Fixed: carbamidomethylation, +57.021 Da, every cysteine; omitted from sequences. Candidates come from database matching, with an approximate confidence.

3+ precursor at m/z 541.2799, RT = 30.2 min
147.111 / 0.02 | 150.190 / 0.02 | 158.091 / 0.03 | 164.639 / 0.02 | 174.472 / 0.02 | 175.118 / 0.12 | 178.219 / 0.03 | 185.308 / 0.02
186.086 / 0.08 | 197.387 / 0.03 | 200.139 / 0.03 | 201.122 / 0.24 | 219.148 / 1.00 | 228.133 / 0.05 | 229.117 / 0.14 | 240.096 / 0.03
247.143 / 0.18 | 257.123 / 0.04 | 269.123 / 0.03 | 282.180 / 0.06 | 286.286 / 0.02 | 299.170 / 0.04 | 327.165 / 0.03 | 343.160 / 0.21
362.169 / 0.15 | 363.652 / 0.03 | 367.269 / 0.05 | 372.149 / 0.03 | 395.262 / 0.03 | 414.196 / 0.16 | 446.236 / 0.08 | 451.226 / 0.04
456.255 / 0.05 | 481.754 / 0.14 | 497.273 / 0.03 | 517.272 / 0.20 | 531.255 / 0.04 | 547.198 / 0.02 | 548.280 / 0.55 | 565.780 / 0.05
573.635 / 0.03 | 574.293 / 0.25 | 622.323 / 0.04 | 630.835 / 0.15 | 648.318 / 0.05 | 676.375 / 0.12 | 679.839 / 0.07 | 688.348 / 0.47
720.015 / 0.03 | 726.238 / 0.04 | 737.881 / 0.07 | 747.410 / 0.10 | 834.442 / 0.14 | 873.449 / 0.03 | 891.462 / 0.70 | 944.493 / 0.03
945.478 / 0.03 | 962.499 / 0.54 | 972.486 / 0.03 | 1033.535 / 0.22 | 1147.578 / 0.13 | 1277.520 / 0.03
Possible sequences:
1. FVDLNAAGSAKPFER, 99%
Theoretical neutral mass: 1620.8260 Da
Precursor error: -5.0 ppm
Explained intensity: 90%
Bonds covered: 13 of 14
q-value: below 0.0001
Source protein: PKD domain containing protein (Fjoh_4750, A5FAL4)
Protein's organism: Flavobacterium johnsoniae
Neutral mass: 1620.818 Da
Assignments: y(1)-NH3 158.091 | y(1) 175.118 | int. NA 186.086 | int. AK 200.139 | int. DL-CO 201.122 | a(2) 219.148 | int. LN 228.133 | int. DL 229.117 | b(2) 247.143 | int. NAA 257.123 | int. LNA 299.170 | int. DLN 343.160 | b(3) 362.169 | int. DLNA 414.196 | y(8)++ 446.236 | y(3) 451.226 | y(9)++ 481.754 | y(10)++ 517.272 | y(4)-NH3 531.255 | y(4) 548.280 | y(11)-NH3++ 565.780 | y(11)++ 574.293 | y(12)-NH3++ 622.323 | y(12)++ 630.835 | y(5) 676.375 | y(13)-NH3++ 679.839 | y(13)++ 688.348 | y(14)++ 737.881 | y(6) 747.410 | y(7) 834.442 | y(8)-H2O 873.449 | y(8) 891.462 | y(9)-H2O 944.493 | y(9)-NH3 945.478 | y(9) 962.499 | y(10) 1033.535 | y(11) 1147.578

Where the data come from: This sample is of Flavobacterium johnsoniae UW101 origin. Sample details: strain: UW101; material: soluble fraction; extract: SDS-PAGE gel bands, trypsin digest. Proteins were proteolysed with trypsin. Instrument = Orbitrap Fusion Lumos.